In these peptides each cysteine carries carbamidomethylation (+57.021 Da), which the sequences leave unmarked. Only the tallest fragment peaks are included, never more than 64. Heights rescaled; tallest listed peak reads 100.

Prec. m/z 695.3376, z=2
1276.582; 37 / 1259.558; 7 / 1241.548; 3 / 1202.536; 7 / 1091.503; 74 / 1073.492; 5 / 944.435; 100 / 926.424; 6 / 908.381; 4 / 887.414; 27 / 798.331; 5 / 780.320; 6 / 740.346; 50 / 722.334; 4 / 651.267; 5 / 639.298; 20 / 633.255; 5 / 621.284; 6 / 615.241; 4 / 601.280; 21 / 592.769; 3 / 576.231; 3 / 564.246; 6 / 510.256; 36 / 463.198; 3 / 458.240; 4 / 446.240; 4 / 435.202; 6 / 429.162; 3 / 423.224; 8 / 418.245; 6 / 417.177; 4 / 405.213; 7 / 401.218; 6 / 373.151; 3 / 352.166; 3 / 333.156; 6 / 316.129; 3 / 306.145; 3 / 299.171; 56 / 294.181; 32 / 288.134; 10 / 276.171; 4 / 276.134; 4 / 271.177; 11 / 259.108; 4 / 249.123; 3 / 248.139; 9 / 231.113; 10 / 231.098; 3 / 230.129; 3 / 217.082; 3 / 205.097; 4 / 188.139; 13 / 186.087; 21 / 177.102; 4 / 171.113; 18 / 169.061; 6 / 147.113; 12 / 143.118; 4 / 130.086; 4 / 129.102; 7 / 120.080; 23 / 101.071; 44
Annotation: 147.113 y1, 294.181 y2, 423.224 y3, 510.256 y4, 639.298 y5, 740.346 y6, 887.414 y7, 944.435 y8, 1091.503 y9, 1276.582 y11, 171.113 b2, 299.171 b3, 446.240 b4, 129.102 y1-H2O, 130.086 y1-NH3, 276.171 y2-H2O, 405.213 y3-H2O, 621.284 y5-H2O, 722.334 y6-H2O, 435.202 y7-H2O++, 926.424 y8-H2O, 1073.492 y9-H2O, 1202.536 y10-NH3, 601.280 y10-H2O++, 1259.558 y11-NH3, 143.118 a2, 271.177 a3, 418.245 a4, 177.102 int. FG-CO, 186.087 int. GQ, 205.097 int. FG, 217.082 int. ES, 231.098 int. TE, 231.113 int. FT-H2O, 248.139 int. QF-CO, 249.123 int. FT, 276.134 int. QF, 288.134 int. GFT-H2O, 306.145 int. GFT, 333.156 int. GQF, 352.166 int. FGF, 101.071 Imm-Q, 120.080 Imm-F
Putative IDs:
  IGQFGFTESEFK (confidence 99%)
Precursor error: -0.4 ppm
Cleavages seen: 11 of 11
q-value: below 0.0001
Neutral mass: 1388.661 Da
Order not shown by the fragments: none

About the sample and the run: Organism: Prevotella intermedia ATCC 25611 = DSM 20706. The study characterises C-terminal glycosylation and signal cleavage of type IX secretion system cargo proteins in Prevotella intermedia, which carry short or long C-terminal signal domains. Membrane and outer membrane vesicle fractions were partially deglycosylated, separated by SDS-PAGE into gel segments and analysed by LC-MS/MS; culture fluid proteins below 10 kDa were analysed to locate cleavage sites. Experimental condition: strain: ATCC 25611; medium: brain-heart infusion and tryptic soy broth with hemin, vitamin K and cysteine; time: 24 h growth. Digestion enzyme: trypsin. Which instrument? Orbitrap Fusion Lumos.